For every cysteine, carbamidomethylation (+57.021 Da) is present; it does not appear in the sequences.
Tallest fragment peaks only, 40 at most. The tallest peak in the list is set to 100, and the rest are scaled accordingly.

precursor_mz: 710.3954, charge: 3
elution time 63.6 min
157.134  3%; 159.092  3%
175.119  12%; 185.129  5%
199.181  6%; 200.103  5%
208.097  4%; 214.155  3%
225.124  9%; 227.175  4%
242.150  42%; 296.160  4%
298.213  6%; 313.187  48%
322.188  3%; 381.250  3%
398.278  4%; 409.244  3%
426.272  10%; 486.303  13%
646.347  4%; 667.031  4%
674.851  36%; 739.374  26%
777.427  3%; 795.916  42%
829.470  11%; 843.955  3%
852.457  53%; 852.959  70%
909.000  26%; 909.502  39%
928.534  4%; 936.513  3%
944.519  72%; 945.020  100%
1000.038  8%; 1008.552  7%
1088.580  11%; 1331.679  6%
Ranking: {"IQAIILEGWCVGFRPLTR": 0.99}
Elemental formula: C98H157N27O24S
Monoisotopic mass: 2128.1616 Da
Species: Gibberella zeae
Order not shown by the fragments: W9-R14, P15-T17
Matched peaks:
157.13 internal-AI-CO
159.09 imm(W)
175.12 y1
185.13 internal-AI
199.18 internal-II-CO
200.10 internal-QA
214.16 a2
225.12 b2-NH3
227.18 internal-II
242.15 b2
296.16 b3-NH3
298.21 internal-AII
313.19 b3
398.28 a4
409.24 b4-NH3
426.27 b4
486.30 y4
646.35 y10++
674.85 y11++
739.37 y12++
795.92 y13++
829.47 y7-NH3
852.46 y14++
852.96 y14++ isotope
909.00 y15++
909.50 y15++ isotope
928.53 y8-NH3
944.52 y16++
945.02 y16++ isotope
1000.04 y17-NH3++
1008.55 y17++
1331.68 y11-NH3

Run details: The sample was obtained from Fusarium graminearum. Protease: trypsin. The instrument in this experiment was Q Exactive.